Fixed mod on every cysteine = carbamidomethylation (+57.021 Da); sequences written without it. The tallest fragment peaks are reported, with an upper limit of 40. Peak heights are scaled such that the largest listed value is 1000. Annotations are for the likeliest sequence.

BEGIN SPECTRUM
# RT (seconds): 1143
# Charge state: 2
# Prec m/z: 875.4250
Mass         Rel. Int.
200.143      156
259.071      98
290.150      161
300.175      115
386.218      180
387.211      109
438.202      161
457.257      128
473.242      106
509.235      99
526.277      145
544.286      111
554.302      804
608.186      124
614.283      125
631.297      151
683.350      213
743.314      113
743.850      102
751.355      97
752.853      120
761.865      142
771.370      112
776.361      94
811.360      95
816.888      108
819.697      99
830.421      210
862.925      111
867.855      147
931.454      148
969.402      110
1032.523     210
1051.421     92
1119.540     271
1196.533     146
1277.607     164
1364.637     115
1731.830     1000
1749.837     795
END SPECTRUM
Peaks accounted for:
y4+ 386.218
y5+ 457.257
y6+ 554.302
y7+ 683.350
y8+ 830.421
y9+ 931.454
y10+ 1032.523
y11+ 1119.540
y13+ 1277.607
y16++ 761.865
b5+ 473.242
b7+ 631.297
b12+ 1196.533
b14+ 1364.637
y16-H2O++ 752.853
b7-NH3+ 614.283
a2+ 200.143
p+ 1749.837
Candidate: QVASSASSTTFEPAPGGR
Confidence: 99%
Mods: none | Mass error: +1.4 ppm | Protein: GTPase Der (CHLRE_03g172250v5, A0A2K3DX45) | Species: Chlamydomonas reinhardtii | Precursor neutral mass: 1748.835 Da | Order not fixed by the main ion series: Q1-V2, A3-S5, A6-S7, P15-R18

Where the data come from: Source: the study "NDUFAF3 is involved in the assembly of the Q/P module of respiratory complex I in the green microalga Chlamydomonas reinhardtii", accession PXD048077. This sample is of Chlamydomonas reinhardtii origin. Sample details: material: purified mitochondria; extract: immunoprecipitation eluate. Protein cleavage by trypsin. Acquired on Q Exactive.